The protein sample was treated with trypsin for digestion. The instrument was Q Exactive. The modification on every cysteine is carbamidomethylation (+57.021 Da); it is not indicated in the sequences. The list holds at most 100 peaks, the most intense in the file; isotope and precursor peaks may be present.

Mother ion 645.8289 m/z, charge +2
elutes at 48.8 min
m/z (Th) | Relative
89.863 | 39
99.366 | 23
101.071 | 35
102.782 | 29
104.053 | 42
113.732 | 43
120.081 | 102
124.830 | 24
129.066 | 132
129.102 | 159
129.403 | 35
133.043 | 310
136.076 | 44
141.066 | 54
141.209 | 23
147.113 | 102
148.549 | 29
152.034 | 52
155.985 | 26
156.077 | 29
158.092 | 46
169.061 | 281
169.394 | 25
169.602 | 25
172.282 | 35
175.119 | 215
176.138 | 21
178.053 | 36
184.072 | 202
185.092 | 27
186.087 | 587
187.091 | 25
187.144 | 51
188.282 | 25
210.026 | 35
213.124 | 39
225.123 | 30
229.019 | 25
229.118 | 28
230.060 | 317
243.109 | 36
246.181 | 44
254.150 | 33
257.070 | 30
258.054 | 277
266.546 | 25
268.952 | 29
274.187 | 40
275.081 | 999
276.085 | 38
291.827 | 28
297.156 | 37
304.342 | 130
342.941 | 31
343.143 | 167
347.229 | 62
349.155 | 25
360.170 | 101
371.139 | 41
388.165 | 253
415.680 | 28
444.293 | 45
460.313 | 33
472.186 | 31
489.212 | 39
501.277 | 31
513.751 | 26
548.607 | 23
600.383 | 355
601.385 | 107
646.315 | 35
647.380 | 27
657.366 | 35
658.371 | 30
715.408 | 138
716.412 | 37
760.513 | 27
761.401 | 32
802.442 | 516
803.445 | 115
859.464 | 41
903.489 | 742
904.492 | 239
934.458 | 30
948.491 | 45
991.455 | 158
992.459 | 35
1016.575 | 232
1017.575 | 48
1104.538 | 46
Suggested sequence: CNITSDGVAVVR
Certainty: secure, 99%
Modified residues: only the fixed ones | Elemental formula: C52H91N17O19S | Mass error: +2.7 ppm | Explained intensity: 55% | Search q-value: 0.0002 | Neutral mass: 1289.643 Da | Residues whose order the peaks leave open: C1-N2, G7-V8, A9-V10
Marked peaks: 133.043 = a1; 158.092 = y1-NH3; 175.119 = y1; 257.070 = b2-H2O; 258.054 = b2-NH3; 274.187 = y2; 275.081 = b2; 276.085 = b2 iso1; 360.170 = a3; 371.139 = b3-NH3; 388.165 = b3; 444.293 = y4; 472.186 = b4-NH3; 489.212 = b4; 600.383 = y6; 601.385 = y6 iso1; 715.408 = y7; 716.412 = y7 iso1; 802.442 = y8; 803.445 = y8 iso1; 903.489 = y9; 904.492 = y9 iso1; 1016.575 = y10; 1017.575 = y10 iso1
Probable second peptide in the scan: GQLDDDADITVK (2+, m/z 645.32): 147.113 = y1; 186.087 = b2; 246.181 = y2; 347.229 = y3; 460.313 = y4; 761.401 = y7; 991.455 = y9; 1104.538 = y10